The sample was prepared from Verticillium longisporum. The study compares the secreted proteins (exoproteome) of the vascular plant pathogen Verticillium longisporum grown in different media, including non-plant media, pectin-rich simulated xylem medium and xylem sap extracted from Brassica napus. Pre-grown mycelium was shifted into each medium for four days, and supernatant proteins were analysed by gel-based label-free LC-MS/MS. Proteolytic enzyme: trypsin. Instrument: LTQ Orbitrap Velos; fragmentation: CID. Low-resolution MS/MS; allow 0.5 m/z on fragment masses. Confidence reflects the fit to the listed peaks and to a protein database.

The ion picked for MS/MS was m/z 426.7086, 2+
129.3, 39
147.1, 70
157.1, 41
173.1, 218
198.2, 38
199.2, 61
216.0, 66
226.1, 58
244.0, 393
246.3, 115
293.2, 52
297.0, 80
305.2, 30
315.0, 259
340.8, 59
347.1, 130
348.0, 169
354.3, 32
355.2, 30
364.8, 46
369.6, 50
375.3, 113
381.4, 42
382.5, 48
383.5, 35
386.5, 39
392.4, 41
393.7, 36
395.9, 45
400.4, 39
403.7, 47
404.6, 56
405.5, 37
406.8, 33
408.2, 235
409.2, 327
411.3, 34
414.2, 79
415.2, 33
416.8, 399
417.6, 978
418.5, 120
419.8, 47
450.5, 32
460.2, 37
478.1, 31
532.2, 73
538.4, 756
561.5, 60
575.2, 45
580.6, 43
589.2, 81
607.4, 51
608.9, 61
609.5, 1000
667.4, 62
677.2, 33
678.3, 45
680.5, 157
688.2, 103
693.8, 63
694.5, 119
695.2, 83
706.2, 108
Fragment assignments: 147.1 (y1 +K), 246.3 (y2 +V), 375.3 (y3 +E), 538.4 (y4 +Y), 609.5 (y5 +A), 680.5 (y6 +A), 173.1 (b2 +DG), 244.0 (b3 +A), 315.0 (b4 +A), 607.4 (b6 +YE), 706.2 (b7 +V), 226.1 (b3-H2O), 460.2 (b5-H2O), 589.2 (b6-H2O), 417.6 (p-H2O++)
Possible identities:
* DGAAYEVK (prob. 0.99)
Formula: C37H57N9O14
Backbone bonds with an ion: 6 of 7
Precursor neutral mass: 851.403 Da